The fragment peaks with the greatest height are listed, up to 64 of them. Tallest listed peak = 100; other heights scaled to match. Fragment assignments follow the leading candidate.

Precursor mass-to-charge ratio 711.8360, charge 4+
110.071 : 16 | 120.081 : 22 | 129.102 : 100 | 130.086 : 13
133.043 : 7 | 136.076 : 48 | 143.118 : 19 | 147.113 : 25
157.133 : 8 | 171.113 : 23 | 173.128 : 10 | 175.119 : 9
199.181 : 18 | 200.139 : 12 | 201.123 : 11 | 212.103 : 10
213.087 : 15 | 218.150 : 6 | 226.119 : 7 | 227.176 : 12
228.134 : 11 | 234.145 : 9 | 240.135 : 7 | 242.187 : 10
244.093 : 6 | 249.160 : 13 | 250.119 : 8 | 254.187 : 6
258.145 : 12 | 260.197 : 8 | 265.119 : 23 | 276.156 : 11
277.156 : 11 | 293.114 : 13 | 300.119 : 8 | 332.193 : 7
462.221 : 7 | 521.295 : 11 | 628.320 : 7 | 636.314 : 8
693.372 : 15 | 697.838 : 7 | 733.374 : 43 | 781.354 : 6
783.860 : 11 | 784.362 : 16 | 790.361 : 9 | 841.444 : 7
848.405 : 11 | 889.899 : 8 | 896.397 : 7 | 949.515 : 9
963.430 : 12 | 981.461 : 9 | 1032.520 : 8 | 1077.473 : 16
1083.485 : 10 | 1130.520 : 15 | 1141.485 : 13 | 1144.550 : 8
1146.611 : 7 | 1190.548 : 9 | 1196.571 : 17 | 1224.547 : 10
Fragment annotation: no ion series assigned
Sequence: unknown
Precursor neutral mass: 2843.315 Da

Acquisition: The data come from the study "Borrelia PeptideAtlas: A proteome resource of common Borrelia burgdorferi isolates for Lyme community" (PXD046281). The sample comes from Borreliella burgdorferi. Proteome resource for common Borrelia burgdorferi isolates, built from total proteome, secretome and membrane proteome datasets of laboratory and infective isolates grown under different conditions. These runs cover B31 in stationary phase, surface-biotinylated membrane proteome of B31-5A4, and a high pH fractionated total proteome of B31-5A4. Sample details: run type: fraction series; strain: B31-5A4; extract: total proteome, high pH reversed-phase fractionation; fraction: fraction 10.